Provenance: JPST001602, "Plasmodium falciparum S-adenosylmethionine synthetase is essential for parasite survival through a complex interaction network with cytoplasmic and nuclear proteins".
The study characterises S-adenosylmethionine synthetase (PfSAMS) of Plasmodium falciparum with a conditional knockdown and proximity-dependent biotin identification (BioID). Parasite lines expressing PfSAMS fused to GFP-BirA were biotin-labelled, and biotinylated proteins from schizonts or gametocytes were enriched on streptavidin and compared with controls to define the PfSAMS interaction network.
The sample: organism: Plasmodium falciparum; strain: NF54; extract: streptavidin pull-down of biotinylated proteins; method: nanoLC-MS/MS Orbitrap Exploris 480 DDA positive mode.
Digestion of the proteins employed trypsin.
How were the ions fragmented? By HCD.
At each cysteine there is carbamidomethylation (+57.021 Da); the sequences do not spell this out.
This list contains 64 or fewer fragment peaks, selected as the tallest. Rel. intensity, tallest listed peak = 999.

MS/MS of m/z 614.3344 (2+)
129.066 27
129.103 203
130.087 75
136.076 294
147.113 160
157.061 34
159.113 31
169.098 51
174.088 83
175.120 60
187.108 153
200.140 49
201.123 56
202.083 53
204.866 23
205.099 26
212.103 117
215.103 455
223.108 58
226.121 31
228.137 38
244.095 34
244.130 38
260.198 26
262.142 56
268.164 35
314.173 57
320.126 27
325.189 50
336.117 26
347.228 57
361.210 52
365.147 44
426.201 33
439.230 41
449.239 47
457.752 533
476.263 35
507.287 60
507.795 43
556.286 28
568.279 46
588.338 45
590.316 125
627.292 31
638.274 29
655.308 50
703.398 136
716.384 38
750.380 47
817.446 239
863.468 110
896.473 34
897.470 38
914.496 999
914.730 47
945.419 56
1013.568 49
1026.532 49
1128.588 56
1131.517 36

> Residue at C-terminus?
Lysine, i.e. K.

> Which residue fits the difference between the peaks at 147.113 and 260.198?
Between the peaks lies a gap of 113.085, matching leucine or isoleucine (L/I), for which the residue mass is 113.084.

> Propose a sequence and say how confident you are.
VDVPNINESLK
Certainty: very strong

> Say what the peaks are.
914.496 y8
457.752 y8^2+
215.103 b2
817.446 y7
129.103 y1-H2O
147.113 y1
187.108 a2
703.398 y6
590.316 y5
212.103 internal-PN
130.087 y1-NH3
507.287 y9^2+
314.173 b3
347.228 y3
1128.588 y10
201.123 internal-SL
655.308 internal-PNINES
325.189 internal-PNI
200.140 internal-NI-CO
1013.568 y9
449.239 y8-NH3^2+
439.230 internal-PNIN
228.137 internal-NI
897.470 y8-NH3
896.473 y8-H2O
244.095 internal-NE
426.201 internal-DVPN
556.286 y10-NH3^2+
260.198 y2